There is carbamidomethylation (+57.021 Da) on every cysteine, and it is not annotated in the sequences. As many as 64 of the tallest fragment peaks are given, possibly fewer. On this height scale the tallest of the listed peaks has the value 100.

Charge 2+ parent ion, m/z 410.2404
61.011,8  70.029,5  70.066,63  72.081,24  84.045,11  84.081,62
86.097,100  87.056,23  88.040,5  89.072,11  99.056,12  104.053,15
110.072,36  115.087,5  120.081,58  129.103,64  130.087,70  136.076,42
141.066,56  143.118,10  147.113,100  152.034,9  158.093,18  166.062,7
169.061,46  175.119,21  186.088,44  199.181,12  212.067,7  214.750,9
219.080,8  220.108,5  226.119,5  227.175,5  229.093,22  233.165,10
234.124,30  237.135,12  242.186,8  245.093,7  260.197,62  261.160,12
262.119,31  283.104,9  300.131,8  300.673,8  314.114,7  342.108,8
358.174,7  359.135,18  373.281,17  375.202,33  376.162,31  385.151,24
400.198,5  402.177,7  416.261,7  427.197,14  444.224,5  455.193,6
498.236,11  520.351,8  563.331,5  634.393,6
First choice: ANNFLLK
Probability correct: 98%
Calculated mass: 818.4650 Da; Mass error: +1.5 ppm; Protein's organism: Staphylococcus aureus; Measured neutral mass: 818.466 Da; Peptide ends: one end was not made by the enzyme; Residues whose order the peaks leave open: A1-N2
Peak assignments: 84.081: imm K-17; 86.097: imm L/I; 87.056: imm N; 120.081: imm F; 129.103: y1-18; 130.087: y1-17; 147.113: y1; 158.093: a2; 169.061: b2-17; 186.088: b2; 242.186: y2-18; 260.197: y2; 283.104: b3-17; 300.131: b3; 373.281: y3; 375.202: internal NFL; 376.162: internal NNF; 520.351: y4; 634.393: y5

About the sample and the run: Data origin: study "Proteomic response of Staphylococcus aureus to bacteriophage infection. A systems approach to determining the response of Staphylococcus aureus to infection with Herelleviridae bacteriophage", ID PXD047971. Sample organism: Staphylococcus aureus. The study asks how a phage-resistant clinical Staphylococcus aureus strain of sequence type 239 responds to infection with a Herelleviridae phage. Exponential cultures were either infected with phage vB_SauM-515A1 at MOI 10 or left uninfected for 30 min, in three biological replicates, and analysed by proteomics alongside transcriptomics. Cells were lysed with lysostaphin and deoxycholate, reduced with TCEP, alkylated with chloroacetamide, precipitated with chloroform-methanol, digested with trypsin and desalted on C18. Analysis was by nanoLC reversed-phase C18 on a Q Exactive HF-X with nano-ESI. Experimental condition: strain: SA191REV (sequence type 239); material: cells; medium: LB. Peptides were produced with trypsin as the protease.